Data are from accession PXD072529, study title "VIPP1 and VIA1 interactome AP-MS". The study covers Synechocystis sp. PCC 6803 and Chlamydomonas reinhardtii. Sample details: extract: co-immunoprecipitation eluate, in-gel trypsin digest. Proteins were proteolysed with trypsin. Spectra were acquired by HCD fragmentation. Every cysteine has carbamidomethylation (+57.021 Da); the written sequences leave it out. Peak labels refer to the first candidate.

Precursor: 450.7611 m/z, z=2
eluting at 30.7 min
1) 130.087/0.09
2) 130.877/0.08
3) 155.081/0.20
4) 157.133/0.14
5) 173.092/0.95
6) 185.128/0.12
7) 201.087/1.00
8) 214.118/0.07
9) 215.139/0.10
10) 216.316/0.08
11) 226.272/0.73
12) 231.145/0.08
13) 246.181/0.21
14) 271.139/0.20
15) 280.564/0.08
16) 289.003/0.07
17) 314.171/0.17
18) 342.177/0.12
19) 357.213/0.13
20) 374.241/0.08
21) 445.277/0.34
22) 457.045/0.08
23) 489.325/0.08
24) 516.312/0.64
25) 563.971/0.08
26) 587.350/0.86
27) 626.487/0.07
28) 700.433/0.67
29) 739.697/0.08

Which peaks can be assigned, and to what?
130.087: y1-17
157.133: internal LA-28
173.092: a2
185.128: internal LA
201.087: b2
214.118: internal AAA
246.181: y2
271.139: internal AAQ
314.171: b3
342.177: internal AAAQ
357.213: y3-17
374.241: y3
445.277: y4
516.312: y5
587.350: y6
700.433: y7

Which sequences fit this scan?
AELAAAQVK
P(correct): 99%

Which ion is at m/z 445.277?
m/z: 445.277 | Ion: y4 | Description: the last 4 residues (AQVK), charge 1+